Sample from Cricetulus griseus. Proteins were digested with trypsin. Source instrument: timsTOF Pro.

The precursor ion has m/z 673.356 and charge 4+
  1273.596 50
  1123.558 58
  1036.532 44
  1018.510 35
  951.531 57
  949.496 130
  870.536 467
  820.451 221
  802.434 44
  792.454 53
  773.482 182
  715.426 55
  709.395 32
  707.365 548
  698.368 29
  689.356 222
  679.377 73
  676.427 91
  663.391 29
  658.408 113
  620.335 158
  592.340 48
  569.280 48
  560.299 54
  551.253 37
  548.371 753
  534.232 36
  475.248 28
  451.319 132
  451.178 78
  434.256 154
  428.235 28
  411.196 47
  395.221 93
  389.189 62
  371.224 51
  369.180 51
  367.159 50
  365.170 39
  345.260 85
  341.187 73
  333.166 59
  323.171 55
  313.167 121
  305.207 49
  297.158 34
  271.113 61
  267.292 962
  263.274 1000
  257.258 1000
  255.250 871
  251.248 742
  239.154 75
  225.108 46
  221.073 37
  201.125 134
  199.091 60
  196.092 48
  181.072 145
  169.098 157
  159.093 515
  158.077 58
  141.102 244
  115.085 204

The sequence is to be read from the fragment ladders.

Converting the precursor at m/z 673.356 (4+) to neutral mass gives 2689.395 Da.

Reading the y ions from the C-terminus, with water plus a proton (19.018) as the start:
y1 451.319: +432.301 = K(+304.21)
y2 548.371: +97.052 = P
y3 676.427: +128.056 = Q
y4 773.482: +97.055 = P
y5 870.536: +97.054 = P
Last y ion to MH+: 1819.87 = residues not identified by this step

From the N-terminus, the b series, with one proton (1.007) as its origin:
b1 434.256: +433.249 = E with the terminal +304.21
b2 620.335: +186.079 = W
b3 707.365: +87.030 = S
b4 820.451: +113.086 = L/I
b5 949.496: +129.045 = E
b6 1036.532: +87.036 = S
b7 1123.558: +87.026 = S

Between the cleavages of b 1123.558 and y 870.536, by the precursor mass: 697.32 = residues not identified by this step

These steps get as far as (tmtpro)-EWSLESS[697.32]PPQPK(tmtpro), leaving the gaps open. L = Leu or Ile.

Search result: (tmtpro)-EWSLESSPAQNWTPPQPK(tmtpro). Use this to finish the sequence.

697.32 Da is PAQNWT, whose residues add up to 697.318.
Peptide mass: 2689.400 Da (calculated).

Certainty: 0.99
Peak labels: 548.371 [y2], 707.365 [b3], 159.093 [immonium W], 870.536 [y5], 689.356 [b3-H2O], 820.451 [b4], 773.482 [y4], 620.335 [b2], 434.256 [b1], 451.319 [y1], 949.496 [b5], 676.427 [y3], 679.377 [a3], 1123.558 [b7], 323.171 [internal PPQ], 792.454 [a4], 592.340 [a2], 411.196 [internal PAQN], 1036.532 [b6], 802.434 [b4-H2O], 1018.510 [b6-H2O]